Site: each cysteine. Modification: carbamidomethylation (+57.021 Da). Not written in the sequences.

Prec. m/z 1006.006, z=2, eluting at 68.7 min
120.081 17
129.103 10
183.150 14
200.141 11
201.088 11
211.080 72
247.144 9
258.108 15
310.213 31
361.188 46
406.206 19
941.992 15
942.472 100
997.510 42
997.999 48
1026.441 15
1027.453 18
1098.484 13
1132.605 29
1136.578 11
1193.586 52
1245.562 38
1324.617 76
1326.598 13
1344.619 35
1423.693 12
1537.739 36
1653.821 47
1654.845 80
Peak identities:
ion	m/z
y10+	1136.58
y11+	1193.59
y12+	1324.62
y13+	1423.69
y14+	1537.74
b2+	247.14
b3+	361.19
imm F	120.08
Call: FVNINVMGSMEGETITLR (90%)
Molecular formula: C86H143N23O28S2; Theoretical neutral mass: 2009.9914 Da; Intensity explained: 28%; Cleavages seen: 7 of 17; Observed mass: 2009.997 Da

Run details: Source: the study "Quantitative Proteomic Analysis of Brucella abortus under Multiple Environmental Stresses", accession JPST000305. Derived from Brucella abortus. Sample conditions: strain: 104-M; material: cells. Enzymatic digestion was performed using trypsin. The measurements were made on Q Exactive.